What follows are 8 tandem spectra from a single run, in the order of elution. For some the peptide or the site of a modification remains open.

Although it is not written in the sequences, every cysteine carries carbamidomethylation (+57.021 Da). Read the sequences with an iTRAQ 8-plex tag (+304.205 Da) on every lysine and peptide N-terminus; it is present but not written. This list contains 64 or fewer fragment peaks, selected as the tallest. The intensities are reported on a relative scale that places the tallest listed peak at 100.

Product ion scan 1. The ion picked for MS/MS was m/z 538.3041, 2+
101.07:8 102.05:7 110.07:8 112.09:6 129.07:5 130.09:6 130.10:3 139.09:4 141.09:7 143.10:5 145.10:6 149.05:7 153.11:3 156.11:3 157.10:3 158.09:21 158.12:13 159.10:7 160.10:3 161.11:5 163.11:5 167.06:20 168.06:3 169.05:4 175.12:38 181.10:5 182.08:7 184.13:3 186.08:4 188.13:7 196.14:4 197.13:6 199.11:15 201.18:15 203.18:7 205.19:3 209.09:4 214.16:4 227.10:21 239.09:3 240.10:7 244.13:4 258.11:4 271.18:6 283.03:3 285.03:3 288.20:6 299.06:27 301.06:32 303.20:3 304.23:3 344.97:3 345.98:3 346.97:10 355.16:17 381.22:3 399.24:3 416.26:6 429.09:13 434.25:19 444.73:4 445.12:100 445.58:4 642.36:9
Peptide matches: unidentified

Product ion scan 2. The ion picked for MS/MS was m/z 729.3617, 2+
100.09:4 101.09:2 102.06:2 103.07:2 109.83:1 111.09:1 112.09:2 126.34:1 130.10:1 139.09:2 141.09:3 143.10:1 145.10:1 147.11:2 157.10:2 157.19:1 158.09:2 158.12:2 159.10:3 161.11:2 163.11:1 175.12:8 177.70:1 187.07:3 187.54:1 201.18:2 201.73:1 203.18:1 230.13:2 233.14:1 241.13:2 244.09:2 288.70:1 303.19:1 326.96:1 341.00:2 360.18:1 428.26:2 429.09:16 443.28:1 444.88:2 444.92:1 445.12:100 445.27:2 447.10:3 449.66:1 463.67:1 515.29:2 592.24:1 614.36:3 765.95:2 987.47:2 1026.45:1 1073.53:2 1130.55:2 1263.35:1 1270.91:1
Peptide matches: not identified

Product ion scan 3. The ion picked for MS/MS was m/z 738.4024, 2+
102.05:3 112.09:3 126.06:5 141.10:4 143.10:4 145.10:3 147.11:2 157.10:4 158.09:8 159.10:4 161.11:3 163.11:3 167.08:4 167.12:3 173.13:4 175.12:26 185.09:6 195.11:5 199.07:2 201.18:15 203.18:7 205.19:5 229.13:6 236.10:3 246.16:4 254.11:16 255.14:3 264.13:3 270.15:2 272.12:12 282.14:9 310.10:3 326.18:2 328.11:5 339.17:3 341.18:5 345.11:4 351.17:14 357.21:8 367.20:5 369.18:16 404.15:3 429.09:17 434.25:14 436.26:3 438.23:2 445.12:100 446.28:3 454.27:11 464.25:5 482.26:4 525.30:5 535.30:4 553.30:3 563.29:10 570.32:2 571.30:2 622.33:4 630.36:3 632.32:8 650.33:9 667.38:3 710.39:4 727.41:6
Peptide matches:
1. EESVPPSSIAR - almost certain, 99%
Modified residues: only the fixed ones
Share of listed intensity explained: 38%
Residues whose order the peaks leave open: P6-S7, S8-I9
Peaks accounted for:
- immonium E, 102.05
- immonium R-NH3, 112.09
- y1-NH3, 158.09
- y1, 175.12
- y2-NH3, 229.13
- y2, 246.16
- int PSS-H2O, 254.11
- int PPS-H2O, 264.13
- int PSS, 272.12
- int PPS, 282.14
- int PPSS, 369.18
- b1, 434.25
- y4, 446.28
- int PPSSI, 482.26
- a2, 535.30
- int PPSSIA, 553.30
- b2, 563.29
- a3, 622.33
- y6, 630.36
- b3-H2O, 632.32
- b3, 650.33
- y7-NH3, 710.39
- y7, 727.41

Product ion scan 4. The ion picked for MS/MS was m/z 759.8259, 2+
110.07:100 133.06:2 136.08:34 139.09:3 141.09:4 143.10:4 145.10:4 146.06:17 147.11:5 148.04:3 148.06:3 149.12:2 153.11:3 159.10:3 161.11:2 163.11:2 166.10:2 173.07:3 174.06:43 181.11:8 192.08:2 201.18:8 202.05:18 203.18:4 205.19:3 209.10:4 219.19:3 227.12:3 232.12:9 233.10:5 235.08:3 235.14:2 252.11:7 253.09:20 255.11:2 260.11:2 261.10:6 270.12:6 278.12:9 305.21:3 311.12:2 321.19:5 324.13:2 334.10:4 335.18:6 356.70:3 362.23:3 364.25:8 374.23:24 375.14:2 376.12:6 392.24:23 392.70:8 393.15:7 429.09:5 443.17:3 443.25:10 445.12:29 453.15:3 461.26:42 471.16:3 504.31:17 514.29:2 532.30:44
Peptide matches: not identified

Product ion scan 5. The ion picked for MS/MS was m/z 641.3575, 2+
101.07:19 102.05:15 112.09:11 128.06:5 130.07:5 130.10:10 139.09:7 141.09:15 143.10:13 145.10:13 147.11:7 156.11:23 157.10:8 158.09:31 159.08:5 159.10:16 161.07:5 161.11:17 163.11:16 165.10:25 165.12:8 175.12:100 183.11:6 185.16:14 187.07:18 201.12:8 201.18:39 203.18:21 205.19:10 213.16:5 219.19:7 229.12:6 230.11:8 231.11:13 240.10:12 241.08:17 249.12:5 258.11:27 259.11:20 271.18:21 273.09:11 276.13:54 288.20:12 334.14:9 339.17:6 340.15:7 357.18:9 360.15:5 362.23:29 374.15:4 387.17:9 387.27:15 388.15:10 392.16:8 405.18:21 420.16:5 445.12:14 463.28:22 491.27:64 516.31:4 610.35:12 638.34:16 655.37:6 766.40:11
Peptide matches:
1. GEFQEVLR - almost certain, 99%
Modified residues: only the fixed ones
Share of listed intensity explained: 43%
Protein: Transducin beta-like protein 2 (Tbl2, A6J0E6)
Location: 260-267
Residues whose order the peaks leave open: none
Peaks accounted for:
- immonium Q, 101.07
- immonium E, 102.05
- immonium R-NH3, 112.09
- y1-NH3, 158.09
- y1, 175.12
- y2-NH3, 271.18
- y2, 288.20
- int QEV-H2O, 339.17
- int QEV, 357.18
- b1, 362.23
- int EFQ-H2O, 387.17
- y3, 387.27
- int EFQ, 405.18
- a2, 463.28
- b2, 491.27
- y4, 516.31
- a3, 610.35
- b3, 638.34
- b4, 766.40

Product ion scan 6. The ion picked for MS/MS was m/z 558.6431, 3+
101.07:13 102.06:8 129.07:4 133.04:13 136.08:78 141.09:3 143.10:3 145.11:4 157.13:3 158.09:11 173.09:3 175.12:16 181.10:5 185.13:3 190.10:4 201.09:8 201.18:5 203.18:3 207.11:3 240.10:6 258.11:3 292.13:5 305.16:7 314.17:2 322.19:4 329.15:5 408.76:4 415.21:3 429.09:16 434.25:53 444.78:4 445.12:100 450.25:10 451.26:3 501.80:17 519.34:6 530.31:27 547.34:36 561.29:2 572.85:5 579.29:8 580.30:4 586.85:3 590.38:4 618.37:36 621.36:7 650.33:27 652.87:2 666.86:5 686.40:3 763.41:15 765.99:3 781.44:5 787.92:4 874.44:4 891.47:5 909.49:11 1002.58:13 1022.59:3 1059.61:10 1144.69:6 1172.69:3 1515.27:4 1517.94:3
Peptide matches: unknown

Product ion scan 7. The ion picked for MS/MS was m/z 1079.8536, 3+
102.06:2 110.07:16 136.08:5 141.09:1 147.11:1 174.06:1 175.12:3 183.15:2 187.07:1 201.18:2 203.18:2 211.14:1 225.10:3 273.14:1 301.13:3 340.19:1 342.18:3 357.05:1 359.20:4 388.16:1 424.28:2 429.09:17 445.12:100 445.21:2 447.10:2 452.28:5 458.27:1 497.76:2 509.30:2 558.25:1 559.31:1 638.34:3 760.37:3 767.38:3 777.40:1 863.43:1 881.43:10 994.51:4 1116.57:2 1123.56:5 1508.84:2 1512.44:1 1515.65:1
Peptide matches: not identified

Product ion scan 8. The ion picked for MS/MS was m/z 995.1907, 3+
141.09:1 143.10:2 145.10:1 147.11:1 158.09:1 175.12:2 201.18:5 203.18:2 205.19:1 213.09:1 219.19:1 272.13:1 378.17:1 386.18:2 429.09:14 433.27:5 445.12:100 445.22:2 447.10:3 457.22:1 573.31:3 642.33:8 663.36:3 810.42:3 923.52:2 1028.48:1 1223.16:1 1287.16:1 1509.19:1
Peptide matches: not identified

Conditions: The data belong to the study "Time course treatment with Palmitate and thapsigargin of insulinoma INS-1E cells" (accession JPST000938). Sample source (organism): Rattus rattus. Conditions of this sample: material: INS-1E insulinoma cells; strain: INS-1E. For digestion, trypsin was used. The spectra come from LTQ Orbitrap Velos, and fragmentation was by HCD.